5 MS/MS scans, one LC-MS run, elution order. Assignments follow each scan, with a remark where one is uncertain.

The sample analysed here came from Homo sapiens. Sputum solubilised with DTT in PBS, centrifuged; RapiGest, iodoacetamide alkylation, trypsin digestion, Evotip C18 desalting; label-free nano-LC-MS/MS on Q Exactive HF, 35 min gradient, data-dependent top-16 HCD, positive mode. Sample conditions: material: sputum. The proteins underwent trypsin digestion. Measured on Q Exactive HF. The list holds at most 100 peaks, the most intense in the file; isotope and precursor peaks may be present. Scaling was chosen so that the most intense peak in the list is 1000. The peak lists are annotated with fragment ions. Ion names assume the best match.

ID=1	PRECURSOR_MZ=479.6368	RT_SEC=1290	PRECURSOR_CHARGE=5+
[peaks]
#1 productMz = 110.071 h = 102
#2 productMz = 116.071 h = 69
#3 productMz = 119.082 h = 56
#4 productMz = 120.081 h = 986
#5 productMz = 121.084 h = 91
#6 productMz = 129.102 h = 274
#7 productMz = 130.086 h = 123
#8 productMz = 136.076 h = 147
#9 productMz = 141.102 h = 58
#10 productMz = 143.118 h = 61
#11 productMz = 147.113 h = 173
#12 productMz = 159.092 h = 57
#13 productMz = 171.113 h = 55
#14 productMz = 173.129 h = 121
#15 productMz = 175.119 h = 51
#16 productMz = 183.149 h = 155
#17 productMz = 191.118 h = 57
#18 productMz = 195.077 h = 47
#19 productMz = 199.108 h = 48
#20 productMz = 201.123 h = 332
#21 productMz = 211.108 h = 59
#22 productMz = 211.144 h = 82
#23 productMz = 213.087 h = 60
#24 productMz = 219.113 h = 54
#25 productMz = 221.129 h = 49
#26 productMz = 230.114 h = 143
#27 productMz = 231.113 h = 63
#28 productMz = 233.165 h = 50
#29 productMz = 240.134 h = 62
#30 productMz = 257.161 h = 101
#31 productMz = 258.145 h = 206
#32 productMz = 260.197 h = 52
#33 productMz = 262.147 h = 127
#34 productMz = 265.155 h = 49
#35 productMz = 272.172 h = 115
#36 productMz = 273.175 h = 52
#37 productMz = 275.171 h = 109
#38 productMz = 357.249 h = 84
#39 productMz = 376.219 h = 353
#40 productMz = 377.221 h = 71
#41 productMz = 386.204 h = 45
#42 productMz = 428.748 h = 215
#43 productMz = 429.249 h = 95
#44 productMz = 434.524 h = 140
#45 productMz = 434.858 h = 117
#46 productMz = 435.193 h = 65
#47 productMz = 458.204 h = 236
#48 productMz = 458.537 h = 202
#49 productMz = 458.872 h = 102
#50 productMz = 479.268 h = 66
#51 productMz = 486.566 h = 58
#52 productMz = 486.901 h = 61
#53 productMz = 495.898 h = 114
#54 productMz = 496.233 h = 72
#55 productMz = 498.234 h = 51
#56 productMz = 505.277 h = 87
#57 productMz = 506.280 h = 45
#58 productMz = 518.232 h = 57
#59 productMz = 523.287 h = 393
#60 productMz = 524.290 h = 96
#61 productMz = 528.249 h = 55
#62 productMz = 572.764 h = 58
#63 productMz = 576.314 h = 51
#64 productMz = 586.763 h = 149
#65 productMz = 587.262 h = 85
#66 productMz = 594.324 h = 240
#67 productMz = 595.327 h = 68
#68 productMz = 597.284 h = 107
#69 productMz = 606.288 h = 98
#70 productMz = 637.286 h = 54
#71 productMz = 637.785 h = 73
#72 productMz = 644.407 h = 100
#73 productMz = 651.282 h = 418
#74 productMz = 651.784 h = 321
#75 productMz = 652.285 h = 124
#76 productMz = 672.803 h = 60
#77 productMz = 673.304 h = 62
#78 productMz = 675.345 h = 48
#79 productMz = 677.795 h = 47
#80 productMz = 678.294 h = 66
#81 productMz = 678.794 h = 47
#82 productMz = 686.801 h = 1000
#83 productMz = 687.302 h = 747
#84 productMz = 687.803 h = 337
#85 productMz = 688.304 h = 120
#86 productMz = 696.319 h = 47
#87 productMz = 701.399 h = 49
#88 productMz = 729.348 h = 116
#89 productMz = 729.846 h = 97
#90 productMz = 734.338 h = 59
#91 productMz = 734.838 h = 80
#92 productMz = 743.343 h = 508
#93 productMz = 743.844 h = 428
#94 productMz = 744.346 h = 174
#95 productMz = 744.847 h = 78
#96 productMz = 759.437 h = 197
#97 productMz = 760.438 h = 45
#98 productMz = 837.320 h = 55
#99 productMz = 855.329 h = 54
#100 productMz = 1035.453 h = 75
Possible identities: no reliable match

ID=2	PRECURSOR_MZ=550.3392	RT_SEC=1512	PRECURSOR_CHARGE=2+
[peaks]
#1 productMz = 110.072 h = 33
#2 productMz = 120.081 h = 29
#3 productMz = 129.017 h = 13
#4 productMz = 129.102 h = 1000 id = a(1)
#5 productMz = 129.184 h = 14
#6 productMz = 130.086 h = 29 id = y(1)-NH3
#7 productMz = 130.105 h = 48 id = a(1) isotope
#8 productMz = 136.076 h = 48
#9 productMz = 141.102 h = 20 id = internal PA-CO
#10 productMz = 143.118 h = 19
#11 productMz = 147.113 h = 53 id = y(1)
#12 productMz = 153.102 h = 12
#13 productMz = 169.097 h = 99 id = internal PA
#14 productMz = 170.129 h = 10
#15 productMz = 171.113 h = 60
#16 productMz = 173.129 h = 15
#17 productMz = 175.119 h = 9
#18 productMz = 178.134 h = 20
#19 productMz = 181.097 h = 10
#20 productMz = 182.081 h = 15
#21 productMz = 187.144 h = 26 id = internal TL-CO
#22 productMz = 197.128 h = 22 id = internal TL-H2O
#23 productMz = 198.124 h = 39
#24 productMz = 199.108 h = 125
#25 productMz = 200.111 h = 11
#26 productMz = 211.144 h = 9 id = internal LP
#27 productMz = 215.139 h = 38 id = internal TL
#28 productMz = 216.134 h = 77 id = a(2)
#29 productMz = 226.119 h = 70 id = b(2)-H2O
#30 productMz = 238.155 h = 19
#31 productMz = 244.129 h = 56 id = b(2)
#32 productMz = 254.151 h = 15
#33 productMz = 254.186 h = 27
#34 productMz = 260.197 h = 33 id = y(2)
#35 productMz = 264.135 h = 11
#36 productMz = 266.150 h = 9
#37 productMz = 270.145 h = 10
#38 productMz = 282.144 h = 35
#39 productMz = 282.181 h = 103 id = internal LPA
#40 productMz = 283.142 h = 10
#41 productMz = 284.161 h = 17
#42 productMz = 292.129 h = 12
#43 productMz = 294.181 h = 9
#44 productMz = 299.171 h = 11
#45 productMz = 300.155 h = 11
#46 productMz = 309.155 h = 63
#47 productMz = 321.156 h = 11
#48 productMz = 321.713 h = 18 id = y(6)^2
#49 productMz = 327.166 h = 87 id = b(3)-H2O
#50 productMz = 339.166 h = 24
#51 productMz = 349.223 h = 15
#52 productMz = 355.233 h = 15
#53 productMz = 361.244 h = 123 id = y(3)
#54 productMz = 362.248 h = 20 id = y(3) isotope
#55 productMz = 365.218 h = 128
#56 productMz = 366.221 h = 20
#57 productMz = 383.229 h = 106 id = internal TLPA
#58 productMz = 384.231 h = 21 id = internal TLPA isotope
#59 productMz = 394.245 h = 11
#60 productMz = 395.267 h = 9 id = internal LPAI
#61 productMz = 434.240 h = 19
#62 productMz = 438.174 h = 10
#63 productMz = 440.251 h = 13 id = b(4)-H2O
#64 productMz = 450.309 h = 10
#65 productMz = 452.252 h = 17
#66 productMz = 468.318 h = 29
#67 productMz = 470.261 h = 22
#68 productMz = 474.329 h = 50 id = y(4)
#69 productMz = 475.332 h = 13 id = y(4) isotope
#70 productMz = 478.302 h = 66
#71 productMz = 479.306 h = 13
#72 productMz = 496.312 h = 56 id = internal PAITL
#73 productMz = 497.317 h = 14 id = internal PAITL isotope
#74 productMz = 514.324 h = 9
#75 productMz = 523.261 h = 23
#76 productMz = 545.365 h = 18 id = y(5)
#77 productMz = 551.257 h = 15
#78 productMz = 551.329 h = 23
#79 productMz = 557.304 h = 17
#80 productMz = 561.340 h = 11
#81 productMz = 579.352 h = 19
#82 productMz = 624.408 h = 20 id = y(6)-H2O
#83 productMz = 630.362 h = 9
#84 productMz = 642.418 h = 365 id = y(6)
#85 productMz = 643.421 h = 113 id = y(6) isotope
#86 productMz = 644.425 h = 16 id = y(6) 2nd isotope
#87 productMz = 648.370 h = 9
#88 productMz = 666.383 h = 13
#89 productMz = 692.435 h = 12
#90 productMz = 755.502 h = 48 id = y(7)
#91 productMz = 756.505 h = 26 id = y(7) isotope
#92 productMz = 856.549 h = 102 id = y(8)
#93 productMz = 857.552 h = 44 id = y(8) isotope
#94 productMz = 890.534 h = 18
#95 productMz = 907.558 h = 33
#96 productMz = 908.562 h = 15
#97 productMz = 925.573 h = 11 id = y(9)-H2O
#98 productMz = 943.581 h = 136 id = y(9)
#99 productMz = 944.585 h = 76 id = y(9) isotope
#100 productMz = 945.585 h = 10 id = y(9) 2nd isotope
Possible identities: {"(+57.02)-VSTLPAITLK": "90%"}

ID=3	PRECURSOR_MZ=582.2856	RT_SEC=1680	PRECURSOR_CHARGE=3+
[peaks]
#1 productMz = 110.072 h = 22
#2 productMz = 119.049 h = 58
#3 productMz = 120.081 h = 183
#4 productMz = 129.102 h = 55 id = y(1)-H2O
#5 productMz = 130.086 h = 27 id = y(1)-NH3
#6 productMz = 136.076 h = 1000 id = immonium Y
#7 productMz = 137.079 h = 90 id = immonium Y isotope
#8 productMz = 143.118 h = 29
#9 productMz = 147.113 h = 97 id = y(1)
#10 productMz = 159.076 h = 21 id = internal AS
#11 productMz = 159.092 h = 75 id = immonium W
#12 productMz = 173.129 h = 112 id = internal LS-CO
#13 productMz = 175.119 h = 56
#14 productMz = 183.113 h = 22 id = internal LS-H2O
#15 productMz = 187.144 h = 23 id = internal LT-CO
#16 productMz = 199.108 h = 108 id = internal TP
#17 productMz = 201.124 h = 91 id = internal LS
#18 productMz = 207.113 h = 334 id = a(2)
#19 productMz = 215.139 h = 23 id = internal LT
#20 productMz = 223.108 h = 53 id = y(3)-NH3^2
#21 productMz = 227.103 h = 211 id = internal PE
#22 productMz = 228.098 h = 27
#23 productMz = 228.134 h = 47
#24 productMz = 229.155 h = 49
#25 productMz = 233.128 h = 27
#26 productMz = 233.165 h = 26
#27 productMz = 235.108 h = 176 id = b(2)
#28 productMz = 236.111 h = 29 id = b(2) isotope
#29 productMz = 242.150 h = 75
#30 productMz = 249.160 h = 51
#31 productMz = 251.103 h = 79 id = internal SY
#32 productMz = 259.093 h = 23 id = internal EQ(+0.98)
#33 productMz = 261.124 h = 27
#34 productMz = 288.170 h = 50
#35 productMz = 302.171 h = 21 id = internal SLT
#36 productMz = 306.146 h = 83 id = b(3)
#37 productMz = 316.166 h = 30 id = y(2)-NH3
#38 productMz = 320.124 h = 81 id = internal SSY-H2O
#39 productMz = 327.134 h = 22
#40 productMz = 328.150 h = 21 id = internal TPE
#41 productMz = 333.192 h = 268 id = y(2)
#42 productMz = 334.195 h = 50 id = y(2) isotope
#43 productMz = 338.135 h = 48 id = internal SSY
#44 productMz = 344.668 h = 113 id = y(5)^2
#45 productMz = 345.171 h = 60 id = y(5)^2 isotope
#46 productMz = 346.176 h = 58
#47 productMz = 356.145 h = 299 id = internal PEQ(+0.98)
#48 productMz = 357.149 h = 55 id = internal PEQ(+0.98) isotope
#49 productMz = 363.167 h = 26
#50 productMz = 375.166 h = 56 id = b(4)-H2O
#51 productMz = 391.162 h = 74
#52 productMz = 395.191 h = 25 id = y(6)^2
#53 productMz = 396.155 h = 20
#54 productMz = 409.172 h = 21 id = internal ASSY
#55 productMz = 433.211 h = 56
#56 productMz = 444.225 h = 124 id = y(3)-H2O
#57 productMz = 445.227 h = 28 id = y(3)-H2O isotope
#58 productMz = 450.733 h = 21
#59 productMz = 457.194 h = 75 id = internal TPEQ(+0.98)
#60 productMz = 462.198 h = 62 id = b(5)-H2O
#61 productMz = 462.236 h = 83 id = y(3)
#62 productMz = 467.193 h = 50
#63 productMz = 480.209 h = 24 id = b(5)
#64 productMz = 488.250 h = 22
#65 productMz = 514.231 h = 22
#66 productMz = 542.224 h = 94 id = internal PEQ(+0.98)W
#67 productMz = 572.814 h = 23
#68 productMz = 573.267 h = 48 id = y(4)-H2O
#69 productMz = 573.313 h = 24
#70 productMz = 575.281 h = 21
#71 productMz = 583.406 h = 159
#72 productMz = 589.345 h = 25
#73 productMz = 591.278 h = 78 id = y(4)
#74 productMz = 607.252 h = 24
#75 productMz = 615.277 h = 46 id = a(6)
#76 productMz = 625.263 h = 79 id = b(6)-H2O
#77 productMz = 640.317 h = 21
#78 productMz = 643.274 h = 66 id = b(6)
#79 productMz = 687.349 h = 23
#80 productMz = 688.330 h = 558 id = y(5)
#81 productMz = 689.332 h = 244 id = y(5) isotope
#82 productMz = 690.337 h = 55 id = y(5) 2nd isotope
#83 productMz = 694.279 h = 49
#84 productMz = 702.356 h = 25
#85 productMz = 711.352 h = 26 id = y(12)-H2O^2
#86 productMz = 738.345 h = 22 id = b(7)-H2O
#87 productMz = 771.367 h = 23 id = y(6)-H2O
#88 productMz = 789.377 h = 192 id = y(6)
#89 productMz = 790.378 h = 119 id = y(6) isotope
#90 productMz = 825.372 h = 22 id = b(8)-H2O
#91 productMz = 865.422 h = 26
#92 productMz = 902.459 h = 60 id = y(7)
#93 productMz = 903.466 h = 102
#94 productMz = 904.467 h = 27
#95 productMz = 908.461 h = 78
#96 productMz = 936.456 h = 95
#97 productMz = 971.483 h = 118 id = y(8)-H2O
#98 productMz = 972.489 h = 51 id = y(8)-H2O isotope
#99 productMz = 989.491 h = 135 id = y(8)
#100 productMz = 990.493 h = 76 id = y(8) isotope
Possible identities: {"YAASSYLSLTPEQ(+0.98)WK": "99%"}

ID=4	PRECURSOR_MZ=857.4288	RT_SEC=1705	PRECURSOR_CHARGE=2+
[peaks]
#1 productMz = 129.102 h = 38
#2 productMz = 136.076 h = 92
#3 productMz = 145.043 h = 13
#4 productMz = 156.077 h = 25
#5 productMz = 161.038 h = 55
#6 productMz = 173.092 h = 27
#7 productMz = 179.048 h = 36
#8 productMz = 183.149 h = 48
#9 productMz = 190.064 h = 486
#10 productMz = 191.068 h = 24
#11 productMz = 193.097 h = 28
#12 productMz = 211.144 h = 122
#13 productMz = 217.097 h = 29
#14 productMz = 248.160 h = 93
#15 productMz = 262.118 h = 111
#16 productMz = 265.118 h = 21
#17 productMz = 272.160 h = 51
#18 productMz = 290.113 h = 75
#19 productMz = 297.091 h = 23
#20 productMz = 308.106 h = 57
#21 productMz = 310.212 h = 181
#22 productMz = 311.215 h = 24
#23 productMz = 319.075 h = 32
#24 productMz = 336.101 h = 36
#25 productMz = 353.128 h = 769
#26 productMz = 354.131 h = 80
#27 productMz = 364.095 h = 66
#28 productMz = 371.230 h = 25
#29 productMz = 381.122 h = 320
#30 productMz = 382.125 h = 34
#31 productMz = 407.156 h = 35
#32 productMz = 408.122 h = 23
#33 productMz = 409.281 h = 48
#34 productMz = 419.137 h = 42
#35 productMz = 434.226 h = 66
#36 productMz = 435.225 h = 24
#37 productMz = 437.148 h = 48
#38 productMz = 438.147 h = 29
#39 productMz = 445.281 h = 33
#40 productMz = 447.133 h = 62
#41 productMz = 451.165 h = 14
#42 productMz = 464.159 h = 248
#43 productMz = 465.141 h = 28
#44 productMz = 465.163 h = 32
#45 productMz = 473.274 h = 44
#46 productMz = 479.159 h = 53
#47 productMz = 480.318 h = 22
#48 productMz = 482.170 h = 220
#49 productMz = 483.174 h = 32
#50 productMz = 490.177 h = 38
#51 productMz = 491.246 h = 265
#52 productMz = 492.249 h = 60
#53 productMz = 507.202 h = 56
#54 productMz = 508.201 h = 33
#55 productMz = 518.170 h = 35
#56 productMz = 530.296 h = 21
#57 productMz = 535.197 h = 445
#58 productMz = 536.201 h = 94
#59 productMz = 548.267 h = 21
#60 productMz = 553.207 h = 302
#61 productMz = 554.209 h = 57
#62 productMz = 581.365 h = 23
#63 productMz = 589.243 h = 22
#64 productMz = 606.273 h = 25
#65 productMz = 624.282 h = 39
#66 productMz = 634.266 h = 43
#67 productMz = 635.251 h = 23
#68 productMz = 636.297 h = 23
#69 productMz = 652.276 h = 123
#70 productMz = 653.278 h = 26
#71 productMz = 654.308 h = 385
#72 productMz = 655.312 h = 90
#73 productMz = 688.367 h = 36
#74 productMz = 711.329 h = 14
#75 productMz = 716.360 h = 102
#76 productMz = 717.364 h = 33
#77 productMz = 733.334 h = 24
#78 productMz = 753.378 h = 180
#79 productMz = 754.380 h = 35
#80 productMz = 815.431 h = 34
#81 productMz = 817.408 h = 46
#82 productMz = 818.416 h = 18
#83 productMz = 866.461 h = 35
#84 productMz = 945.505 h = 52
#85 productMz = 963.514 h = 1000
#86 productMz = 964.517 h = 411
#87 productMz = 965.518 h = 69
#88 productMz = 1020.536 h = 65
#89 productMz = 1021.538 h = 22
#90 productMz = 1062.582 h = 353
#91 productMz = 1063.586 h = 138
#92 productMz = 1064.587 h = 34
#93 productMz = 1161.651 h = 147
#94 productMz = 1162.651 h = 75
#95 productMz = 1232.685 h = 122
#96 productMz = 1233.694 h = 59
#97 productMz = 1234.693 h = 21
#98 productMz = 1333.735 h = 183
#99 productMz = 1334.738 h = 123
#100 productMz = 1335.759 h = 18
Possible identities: not identified

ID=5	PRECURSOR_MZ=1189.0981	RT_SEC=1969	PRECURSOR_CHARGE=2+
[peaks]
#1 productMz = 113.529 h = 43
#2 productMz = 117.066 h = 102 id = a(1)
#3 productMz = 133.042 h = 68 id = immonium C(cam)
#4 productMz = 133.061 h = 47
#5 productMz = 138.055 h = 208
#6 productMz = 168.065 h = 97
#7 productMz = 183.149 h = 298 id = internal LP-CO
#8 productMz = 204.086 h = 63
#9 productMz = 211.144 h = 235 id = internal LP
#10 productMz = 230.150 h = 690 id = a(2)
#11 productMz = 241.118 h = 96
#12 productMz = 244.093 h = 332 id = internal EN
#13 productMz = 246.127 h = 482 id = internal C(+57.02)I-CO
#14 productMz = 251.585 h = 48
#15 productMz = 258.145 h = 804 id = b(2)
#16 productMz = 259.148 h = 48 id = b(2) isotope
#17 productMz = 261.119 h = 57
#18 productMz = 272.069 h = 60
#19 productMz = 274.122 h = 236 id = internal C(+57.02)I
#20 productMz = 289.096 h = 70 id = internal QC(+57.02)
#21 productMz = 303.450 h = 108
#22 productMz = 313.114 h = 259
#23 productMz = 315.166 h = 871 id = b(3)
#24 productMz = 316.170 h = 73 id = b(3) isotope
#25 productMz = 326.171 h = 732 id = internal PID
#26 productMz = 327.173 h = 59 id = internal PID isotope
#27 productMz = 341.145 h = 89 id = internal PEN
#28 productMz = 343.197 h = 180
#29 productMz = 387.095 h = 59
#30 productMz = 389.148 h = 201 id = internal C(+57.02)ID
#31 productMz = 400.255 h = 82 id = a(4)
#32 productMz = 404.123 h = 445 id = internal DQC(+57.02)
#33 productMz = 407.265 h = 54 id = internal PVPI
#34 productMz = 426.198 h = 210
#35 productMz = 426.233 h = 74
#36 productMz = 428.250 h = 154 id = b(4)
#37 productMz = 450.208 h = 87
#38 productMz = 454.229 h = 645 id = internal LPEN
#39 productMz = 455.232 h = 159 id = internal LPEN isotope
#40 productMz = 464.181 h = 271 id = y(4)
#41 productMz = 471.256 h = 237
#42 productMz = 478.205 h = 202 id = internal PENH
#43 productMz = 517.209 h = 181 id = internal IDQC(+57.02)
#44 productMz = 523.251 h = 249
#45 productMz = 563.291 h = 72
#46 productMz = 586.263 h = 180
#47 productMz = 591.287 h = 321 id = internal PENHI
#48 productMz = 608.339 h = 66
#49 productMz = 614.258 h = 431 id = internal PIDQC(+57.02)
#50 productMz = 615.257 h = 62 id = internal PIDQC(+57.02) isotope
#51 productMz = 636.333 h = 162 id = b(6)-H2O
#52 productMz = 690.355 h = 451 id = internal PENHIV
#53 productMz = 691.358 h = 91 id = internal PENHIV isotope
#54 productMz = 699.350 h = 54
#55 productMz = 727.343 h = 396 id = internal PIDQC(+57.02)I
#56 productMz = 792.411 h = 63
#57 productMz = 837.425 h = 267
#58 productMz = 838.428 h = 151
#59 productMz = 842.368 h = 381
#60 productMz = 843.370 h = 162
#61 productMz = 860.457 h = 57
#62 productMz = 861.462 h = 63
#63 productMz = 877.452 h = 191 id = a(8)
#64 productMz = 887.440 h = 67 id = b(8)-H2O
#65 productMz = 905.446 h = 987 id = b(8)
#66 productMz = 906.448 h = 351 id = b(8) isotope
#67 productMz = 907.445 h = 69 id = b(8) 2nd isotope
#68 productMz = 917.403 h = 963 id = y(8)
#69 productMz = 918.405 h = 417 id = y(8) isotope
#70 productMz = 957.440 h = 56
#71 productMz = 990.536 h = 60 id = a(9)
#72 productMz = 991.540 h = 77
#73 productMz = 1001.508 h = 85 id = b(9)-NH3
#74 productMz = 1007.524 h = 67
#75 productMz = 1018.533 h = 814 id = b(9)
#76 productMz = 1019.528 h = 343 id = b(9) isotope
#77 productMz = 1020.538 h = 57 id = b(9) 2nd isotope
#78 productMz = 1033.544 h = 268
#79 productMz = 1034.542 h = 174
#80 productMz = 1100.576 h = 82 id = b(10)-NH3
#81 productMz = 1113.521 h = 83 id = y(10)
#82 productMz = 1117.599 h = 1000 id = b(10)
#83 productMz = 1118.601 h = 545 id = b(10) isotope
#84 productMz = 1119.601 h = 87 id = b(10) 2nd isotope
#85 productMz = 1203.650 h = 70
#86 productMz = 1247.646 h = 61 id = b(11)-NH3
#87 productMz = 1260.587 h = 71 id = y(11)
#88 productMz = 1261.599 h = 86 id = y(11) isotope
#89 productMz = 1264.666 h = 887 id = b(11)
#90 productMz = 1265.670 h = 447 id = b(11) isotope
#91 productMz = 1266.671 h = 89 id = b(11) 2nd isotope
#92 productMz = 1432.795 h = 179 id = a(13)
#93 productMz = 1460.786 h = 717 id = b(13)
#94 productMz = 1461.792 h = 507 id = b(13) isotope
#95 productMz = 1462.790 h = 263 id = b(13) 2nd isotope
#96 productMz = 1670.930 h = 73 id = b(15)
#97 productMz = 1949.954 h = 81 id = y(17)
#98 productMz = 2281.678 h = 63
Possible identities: {"(+57.02)-SLGLPENHIVFPVPIDQC(+57.02)IDG": "70%", "none of these": "30%"}